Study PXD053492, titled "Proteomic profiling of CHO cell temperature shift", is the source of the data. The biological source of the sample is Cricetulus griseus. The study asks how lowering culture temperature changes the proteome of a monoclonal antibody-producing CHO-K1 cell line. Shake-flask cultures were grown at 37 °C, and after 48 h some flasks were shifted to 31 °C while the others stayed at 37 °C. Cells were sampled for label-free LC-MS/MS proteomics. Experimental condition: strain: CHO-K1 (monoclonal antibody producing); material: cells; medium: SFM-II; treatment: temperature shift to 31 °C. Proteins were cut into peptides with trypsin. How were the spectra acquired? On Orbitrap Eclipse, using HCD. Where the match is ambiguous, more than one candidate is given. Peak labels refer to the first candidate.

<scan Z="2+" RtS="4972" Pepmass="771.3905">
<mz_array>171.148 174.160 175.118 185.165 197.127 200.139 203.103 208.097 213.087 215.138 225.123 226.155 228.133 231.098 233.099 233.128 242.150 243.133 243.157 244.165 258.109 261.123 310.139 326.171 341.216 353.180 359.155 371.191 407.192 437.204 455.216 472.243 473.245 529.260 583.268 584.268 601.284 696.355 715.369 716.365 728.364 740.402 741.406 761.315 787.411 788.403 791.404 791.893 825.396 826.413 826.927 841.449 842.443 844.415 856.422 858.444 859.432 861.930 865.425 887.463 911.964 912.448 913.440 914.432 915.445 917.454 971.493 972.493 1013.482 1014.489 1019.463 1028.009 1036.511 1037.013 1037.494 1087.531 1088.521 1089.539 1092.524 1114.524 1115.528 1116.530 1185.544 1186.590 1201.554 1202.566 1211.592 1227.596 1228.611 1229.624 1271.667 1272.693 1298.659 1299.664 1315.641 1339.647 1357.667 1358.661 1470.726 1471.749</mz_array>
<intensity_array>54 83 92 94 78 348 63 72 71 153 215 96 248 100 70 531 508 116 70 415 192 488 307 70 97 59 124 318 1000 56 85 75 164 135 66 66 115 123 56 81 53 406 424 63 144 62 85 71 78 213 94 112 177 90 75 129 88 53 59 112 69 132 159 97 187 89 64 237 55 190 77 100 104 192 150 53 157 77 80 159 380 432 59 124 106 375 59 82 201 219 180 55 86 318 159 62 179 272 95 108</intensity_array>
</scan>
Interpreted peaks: 175.118 -> y(1), 200.139 -> a(2), 228.133 -> b(2), 341.216 -> b(3), 473.245 -> y(4), 601.284 -> y(11)^2, 740.402 -> y(7), 841.449 -> y(8), 972.493 -> y(9), 1201.554 -> y(11)
Match: NLLNDMTPAVNPSR
Confidence: probable, 90%
Mods: none
Elemental formula: C64H108N20O22S
Theoretical neutral mass: 1540.7668 Da
Intensity explained: 12%
Backbone bonds with an ion: 7 of 13
Observed mass: 1540.766 Da
Termini: one end was not made by the enzyme
Residues whose order the peaks leave open: N1-L2, N4-D5, P8-V10, N11-S13